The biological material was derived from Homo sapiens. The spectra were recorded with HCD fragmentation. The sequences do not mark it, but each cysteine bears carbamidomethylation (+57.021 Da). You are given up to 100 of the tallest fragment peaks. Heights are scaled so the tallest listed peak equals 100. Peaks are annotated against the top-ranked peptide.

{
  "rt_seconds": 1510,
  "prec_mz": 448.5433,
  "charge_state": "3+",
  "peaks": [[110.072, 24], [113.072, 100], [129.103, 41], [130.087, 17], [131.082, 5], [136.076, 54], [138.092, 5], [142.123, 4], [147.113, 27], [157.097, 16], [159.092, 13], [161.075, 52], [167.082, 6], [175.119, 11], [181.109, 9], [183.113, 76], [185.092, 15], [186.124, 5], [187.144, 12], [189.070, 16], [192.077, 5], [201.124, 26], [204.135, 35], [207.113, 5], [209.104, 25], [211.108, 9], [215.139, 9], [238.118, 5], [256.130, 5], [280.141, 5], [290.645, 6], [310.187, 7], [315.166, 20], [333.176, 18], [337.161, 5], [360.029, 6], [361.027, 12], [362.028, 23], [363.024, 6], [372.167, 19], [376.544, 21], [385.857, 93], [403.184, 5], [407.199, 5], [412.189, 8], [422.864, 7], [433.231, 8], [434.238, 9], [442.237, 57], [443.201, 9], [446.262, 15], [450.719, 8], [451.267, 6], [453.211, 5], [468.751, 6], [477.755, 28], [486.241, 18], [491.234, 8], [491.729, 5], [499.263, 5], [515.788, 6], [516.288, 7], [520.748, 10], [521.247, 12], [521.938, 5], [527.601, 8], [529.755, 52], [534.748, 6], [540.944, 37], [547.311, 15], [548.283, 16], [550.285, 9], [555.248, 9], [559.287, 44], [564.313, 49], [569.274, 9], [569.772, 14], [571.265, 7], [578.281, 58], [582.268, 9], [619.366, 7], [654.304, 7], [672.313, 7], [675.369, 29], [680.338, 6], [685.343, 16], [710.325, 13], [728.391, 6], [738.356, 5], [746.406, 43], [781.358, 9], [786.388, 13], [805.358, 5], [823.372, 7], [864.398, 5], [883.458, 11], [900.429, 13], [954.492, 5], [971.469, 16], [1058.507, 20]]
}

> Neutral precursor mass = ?
The m/z less the proton mass (1.00728), all multiplied by 3, is 1342.608 Da.

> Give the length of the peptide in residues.
12 residues.

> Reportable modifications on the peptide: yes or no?
No, none to report.

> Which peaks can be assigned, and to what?
- 147.113: y1+ +K
- 434.238: y3+ +TW
- 548.283: y4+ +N
- 685.343: y5+ +H
- 786.388: y6+ +T
- 900.429: y7+ +N
- 450.719: y7++
- 971.469: y8+ +A
- 486.241: y8++
- 1058.507: y9+ +S
- 529.755: y9++
- 578.281: y10++ +P
- 385.857: y10+++
- 189.070: b2+ +GM
- 129.103: y1-H2O+
- 130.087: y1-NH3+
- 520.748: y9-H2O++
- 521.247: y9-NH3++
- 569.274: y10-H2O++
- 569.772: y10-NH3++
- 161.075: a2+
- 672.313: p++
- 238.118: int(PSA-H2O)
- 256.130: int(PSA)
- 110.072: imm. H
- 159.092: imm. W

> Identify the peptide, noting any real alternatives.
GMPSANTHNTWK 0.99